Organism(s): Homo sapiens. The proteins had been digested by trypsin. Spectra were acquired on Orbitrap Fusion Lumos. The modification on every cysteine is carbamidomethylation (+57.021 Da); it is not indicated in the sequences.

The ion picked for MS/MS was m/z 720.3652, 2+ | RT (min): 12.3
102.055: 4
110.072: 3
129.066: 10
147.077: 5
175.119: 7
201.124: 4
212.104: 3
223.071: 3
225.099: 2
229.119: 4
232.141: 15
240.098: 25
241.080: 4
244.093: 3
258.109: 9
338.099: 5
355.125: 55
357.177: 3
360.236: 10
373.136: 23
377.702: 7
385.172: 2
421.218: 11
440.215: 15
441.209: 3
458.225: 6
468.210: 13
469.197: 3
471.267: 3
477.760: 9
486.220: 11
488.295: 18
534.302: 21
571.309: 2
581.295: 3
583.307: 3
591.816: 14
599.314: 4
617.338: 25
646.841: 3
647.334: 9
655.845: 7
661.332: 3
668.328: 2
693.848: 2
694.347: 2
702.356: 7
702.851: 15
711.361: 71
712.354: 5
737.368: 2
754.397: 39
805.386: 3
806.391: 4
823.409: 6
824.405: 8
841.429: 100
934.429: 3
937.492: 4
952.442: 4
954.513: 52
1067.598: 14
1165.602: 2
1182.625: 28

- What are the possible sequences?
  EQDLLSHEQKGR, confident, 99%

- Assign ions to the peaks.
  102.055 a1; 110.072 immonium H; 175.119 y1; 201.124 internal-LS; 225.099 internal-SH; 229.119 internal-DL; 232.141 y2; 240.098 b2-H2O; 241.080 b2-NH3; 244.093 internal-QD; 258.109 b2; 355.125 b3-H2O; 357.177 internal-QDL; 360.236 y3; 373.136 b3; 377.702 y6++; 421.218 y7++; 458.225 a4; 468.210 b4-H2O; 469.197 b4-NH3; 471.267 y4-NH3; 477.760 y8++; 486.220 b4; 488.295 y4; 534.302 y9++; 581.295 b5-H2O; 583.307 y10-NH3++; 591.816 y10++; 617.338 y5; 646.841 y11-H2O++; 647.334 y11-NH3++; 655.845 y11++; 668.328 b6-H2O; 711.361 p-H2O++; 737.368 y6-NH3; 754.397 y6; 805.386 b7-H2O; 824.405 y7-NH3; 841.429 y7; 934.429 b8-H2O; 937.492 y8-NH3; 952.442 b8; 954.513 y8; 1067.598 y9; 1165.602 y10-NH3; 1182.625 y10

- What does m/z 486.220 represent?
  Assignment for m/z 486.220: b4, i.e. the first 4 residues (EQDL), charge 1+.

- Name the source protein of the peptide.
  Semenogelin-1 (SEMG1, P04279), residues 414 to 425.

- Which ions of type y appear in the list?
  y1, y2, y3, y4, y5, y6, y7, y8, y9, y10 and y11.